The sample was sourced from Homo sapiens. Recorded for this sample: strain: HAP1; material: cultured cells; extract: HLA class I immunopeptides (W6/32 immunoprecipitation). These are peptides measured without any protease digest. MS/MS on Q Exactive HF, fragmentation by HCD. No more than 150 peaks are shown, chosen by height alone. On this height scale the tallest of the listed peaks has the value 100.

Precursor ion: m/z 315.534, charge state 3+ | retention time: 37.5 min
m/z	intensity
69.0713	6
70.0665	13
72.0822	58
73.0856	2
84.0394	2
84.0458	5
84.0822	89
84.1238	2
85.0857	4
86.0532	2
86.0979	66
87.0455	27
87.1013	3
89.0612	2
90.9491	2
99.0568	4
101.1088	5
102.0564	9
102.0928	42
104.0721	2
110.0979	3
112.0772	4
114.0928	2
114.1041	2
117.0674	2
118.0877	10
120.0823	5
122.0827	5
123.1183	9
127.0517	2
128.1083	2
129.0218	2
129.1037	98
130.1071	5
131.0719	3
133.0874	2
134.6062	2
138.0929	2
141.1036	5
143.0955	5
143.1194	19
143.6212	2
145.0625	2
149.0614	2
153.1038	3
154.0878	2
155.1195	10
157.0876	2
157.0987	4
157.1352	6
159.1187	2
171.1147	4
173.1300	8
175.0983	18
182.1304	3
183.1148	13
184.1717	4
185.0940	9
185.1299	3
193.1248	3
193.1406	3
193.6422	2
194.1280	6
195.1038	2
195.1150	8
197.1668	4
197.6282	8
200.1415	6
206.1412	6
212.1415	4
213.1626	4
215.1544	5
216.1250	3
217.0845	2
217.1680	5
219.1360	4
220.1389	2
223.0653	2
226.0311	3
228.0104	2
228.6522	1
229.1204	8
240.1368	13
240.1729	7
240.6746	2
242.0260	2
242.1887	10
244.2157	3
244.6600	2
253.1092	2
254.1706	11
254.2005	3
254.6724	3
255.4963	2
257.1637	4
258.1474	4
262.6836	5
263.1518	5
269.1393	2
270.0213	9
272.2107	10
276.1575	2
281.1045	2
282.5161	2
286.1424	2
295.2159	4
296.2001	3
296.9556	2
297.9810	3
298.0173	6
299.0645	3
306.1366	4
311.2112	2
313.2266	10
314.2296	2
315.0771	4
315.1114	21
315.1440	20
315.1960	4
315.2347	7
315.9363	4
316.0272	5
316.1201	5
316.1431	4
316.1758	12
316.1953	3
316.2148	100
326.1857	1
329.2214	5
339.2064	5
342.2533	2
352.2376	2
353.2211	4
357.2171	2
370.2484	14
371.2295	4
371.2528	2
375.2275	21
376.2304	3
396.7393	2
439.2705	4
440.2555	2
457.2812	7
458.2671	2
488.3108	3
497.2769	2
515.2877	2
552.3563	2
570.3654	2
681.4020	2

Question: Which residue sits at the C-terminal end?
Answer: Valine, symbol V.

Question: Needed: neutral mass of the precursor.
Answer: The neutral mass is 943.580 Da, from (m/z − 1.00728) × 3.

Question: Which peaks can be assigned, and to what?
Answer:
- 72.0822: imm(V)
- 73.0856: imm(V)+i
- 84.0458: imm(E-H2O)
- 84.0822: imm(K-NH3)
- 85.0857: imm(K-NH3)+i
- 86.0979: imm(L/I)
- 87.1013: imm(L/I)+i
- 101.1088: a1
- 102.0564: imm(E)
- 118.0877: y1
- 182.1304: b2-H2O
- 183.1148: b2-NH3
- 200.1415: b2
- 229.1204: y2-H2O
- 240.1368: int(IGS-H2O)
- 244.6600: y4^2
- 258.1474: int(IGS)
- 295.2159: b3-H2O
- 296.2001: b3-NH3
- 311.2112: int(SLK-H2O)
- 313.2266: b3
- 314.2296: b3+i
- 329.2214: int(SLK)
- 342.2533: a4
- 352.2376: b4-H2O
- 353.2211: b4-NH3
- 357.2171: y3-H2O
- 370.2484: b4
- 371.2295: int(LKE)
- 371.2528: b4+i
- 375.2275: y3
- 376.2304: y3+i
- 439.2705: b5-H2O
- 440.2555: b5-NH3
- 457.2812: b5
- 458.2671: int(SLKE)
- 488.3108: y4
- 552.3563: b6-H2O
- 570.3654: b6

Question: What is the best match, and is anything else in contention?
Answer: KAIGSLKEV - 0.99

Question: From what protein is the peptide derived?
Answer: Protein ECT2 (ECT2, Q9H8V3), residues 626 to 634.

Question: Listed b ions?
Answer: b2, b3, b4, b5 and b6.

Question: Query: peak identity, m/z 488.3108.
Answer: The peak at m/z 488.3108 belongs to y4, i.e. the last 4 residues (LKEV), charge 1+.

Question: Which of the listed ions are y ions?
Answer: y1, y3 and y4.